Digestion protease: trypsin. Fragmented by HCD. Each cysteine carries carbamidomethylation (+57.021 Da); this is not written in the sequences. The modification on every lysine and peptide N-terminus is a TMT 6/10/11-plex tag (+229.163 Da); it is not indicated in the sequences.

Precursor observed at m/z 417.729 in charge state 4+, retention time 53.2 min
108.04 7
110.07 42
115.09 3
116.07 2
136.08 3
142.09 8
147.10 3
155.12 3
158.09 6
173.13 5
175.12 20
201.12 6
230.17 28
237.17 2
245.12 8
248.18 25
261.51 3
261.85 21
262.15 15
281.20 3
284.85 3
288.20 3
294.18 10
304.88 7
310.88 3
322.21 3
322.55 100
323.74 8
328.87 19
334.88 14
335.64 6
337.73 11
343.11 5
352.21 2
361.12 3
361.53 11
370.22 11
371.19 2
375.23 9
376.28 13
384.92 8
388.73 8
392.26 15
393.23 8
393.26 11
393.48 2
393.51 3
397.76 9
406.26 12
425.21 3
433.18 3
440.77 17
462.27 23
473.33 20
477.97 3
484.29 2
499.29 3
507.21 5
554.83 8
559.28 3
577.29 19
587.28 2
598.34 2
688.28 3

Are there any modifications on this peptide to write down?
Yes. To be listed: phosphorylation on S4.

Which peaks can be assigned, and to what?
{"110.07": "imm(H)", "158.09": "y1-NH3", "175.12": "y1", "230.17": "cleaved tag", "245.12": "y2-NH3", "262.15": "y2", "337.73": "b2++", "375.23": "y3", "393.23": "p-H3PO4++++", "393.48": "p-H3PO4++++ M+1", "406.26": "b3++", "440.77": "b4-H3PO4++", "462.27": "y4", "554.83": "b6-H3PO4++", "559.28": "y5-H2O", "577.29": "y5", "598.34": "b7-H3PO4++"}

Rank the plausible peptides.
KSHS[+79.9663]LDSLSR
Match confidence: 0.95

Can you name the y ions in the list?
y1, y2, y3, y4 and y5.

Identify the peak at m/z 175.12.
At m/z 175.12: y1, corresponding to the last residue (R), charge 1+.